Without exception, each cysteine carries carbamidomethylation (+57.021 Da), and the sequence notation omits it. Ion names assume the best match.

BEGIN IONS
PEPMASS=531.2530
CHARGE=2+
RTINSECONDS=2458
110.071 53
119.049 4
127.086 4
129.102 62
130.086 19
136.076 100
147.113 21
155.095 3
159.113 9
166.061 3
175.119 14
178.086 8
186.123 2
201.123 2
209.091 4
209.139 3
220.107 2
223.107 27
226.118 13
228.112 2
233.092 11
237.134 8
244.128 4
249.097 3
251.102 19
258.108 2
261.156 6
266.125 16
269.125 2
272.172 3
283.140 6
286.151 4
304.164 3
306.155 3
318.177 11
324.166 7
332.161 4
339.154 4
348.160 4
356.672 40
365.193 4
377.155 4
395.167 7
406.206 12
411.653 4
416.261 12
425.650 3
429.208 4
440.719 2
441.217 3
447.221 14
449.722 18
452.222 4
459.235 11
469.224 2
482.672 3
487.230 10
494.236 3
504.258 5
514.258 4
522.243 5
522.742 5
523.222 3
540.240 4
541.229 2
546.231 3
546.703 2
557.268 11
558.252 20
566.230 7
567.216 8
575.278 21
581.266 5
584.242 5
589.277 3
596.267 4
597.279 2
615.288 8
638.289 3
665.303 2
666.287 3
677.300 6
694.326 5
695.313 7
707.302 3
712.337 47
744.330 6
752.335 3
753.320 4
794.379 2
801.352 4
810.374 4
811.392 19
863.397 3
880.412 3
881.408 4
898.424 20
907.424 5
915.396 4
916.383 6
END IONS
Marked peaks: y1 at 147.11, y2 at 261.16, y3 at 318.18, y4 at 447.22, y5 at 575.28, y6 at 712.34, y6²⁺ at 356.67, y7²⁺ at 406.21, y8²⁺ at 449.72, b2 at 251.10, b4 at 487.23, b5 at 615.29, b6 at 744.33, b7 at 801.35, b8 at 915.40, y1-H2O at 129.10, y1-NH3 at 130.09, y2-NH3 at 244.13, y4-H2O at 429.21, y5-H2O at 557.27, y5-NH3 at 558.25, y6-H2O at 694.33, y6-NH3 at 695.31, y6-NH3²⁺ at 348.16, y7-NH3 at 794.38, y8-NH3 at 881.41, y8-H2O²⁺ at 440.72, b2-H2O at 233.09, b3-H2O at 332.16, b4-H2O at 469.22, b5-H2O at 597.28, a2 at 223.11, a4 at 459.24, parent-H2O²⁺ at 522.24, parent-NH3²⁺ at 522.74, int. VH-CO at 209.14, int. VH at 237.13, int. QE at 258.11, int. HQ at 266.13, int. SVH-H2O at 306.16, int. SVH at 324.17, int. VHQ at 365.19, int. HQE-H2O at 377.16, int. HQE at 395.17, int. SVHQ at 452.22, int. VHQE at 494.24, imm H at 110.07, imm Y at 136.08
Call: YSVHQEGNK
Confidence: 99%
Error: -2.2 ppm; Bonds covered: 8 of 8; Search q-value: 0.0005; Measured neutral mass: 1060.491 Da

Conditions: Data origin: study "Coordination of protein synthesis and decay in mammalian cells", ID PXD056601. The sample was taken from Mus musculus. Proteolysis was carried out with trypsin. Mass spectrometer Orbitrap Exploris 480, fragmentation HCD.